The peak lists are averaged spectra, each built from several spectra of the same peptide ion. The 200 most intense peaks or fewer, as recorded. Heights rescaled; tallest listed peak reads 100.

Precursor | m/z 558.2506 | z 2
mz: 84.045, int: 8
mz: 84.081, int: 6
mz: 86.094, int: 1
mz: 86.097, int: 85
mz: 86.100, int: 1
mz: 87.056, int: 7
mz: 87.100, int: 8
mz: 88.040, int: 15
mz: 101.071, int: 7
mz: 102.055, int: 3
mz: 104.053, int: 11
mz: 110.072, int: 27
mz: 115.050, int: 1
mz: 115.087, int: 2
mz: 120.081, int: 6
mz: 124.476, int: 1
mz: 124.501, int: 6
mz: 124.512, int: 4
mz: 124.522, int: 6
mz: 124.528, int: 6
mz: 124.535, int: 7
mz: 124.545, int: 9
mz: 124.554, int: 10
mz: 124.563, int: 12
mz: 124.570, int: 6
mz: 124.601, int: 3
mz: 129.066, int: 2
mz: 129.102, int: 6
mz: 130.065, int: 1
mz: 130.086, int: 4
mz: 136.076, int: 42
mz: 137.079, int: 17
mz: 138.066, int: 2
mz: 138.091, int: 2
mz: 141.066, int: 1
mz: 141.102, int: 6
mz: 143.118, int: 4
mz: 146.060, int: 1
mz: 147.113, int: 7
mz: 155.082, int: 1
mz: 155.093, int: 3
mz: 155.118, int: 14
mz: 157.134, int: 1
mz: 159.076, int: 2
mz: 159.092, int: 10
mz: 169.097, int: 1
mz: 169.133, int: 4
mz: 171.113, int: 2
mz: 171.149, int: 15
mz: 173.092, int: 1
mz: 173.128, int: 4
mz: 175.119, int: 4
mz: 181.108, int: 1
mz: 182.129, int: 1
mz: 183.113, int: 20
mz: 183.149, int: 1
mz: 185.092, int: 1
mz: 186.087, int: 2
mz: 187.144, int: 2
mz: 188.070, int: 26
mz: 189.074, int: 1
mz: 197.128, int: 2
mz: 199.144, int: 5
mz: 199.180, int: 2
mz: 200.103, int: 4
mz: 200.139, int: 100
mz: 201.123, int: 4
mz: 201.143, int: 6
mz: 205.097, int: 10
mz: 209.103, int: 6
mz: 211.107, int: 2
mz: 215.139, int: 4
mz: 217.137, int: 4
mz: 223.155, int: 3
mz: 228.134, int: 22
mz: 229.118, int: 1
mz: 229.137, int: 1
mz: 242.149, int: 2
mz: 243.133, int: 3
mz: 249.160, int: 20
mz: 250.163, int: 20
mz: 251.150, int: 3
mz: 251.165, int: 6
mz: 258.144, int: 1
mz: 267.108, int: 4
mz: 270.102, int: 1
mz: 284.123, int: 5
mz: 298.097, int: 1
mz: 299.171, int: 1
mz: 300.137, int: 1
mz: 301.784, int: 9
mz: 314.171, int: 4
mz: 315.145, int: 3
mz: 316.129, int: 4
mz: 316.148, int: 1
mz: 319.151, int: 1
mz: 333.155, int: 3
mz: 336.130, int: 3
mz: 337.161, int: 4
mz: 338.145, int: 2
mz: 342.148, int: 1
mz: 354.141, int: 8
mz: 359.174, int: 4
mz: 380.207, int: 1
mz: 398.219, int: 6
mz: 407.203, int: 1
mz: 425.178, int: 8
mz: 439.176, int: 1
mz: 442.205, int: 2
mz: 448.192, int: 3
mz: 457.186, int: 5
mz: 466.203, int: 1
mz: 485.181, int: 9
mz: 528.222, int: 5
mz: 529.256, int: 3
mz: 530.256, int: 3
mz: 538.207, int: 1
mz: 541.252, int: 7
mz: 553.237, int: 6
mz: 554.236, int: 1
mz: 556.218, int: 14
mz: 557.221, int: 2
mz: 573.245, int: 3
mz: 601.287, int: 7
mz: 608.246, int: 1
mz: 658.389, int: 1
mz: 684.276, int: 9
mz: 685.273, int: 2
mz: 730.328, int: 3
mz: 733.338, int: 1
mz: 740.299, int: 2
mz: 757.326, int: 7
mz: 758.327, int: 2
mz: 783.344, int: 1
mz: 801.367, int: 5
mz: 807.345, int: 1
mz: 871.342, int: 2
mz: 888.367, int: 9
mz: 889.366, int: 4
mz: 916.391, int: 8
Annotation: {"205.097": "y1", "333.155": "y2", "541.252": "y4", "757.326": "y6", "888.367": "y7", "228.134": "b2", "359.174": "b3", "783.344": "b7", "315.145": "y2-18", "316.129": "y2-17", "740.299": "y6-17", "871.342": "y7-17", "211.107": "b2-17", "342.148": "b3-17", "87.056": "a1", "200.139": "a2", "336.130": "SEH-18 internal", "337.161": "HAQ internal", "338.145": "EHA internal", "354.141": "SEH internal", "425.178": "SEHA internal", "466.203": "EHAQ internal", "485.181": "MSEH internal", "84.045": "immonium E-18", "86.097": "immonium L/I", "101.071": "immonium Q", "102.055": "immonium E", "104.053": "immonium M", "110.072": "immonium H", "159.092": "immonium W", "87.100": "immonium L/I M+1", "201.143": "a2 M+1", "229.137": "b2 M+1", "316.148": "y2-18 M+1", "758.327": "y6 M+1", "889.366": "y7 M+1"}
Proposed sequence: NLMSEHAQW
Probability correct: 99%
Source protein: DNA mismatch repair protein MutL (mutL, P23367)
Protein positions: 564-572

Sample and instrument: The biological source of the sample is Escherichia coli. The spectra were recorded with HCD fragmentation.